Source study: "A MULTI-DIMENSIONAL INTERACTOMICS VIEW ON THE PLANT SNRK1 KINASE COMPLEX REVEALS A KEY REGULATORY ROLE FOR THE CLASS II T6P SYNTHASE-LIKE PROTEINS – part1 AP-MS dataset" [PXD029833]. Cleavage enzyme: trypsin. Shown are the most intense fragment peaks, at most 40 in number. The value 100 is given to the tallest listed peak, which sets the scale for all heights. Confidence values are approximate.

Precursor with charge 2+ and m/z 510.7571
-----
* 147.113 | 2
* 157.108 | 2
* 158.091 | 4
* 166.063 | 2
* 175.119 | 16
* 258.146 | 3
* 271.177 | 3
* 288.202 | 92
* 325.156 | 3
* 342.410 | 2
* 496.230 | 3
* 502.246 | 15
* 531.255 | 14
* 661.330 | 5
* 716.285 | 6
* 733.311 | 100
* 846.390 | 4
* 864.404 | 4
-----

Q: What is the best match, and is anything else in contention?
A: RTASDSDLR (99%)

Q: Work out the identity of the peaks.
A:
- y1-H2O, 157.108
- y1-NH3, 158.091
- y1, 175.119
- y2-NH3, 271.177
- y2, 288.202
- prec-NH3(2+), 502.246
- b5, 531.255
- b7-NH3, 716.285
- b7, 733.311
- b8, 846.390
- y8, 864.404

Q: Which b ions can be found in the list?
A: b5, b7 and b8.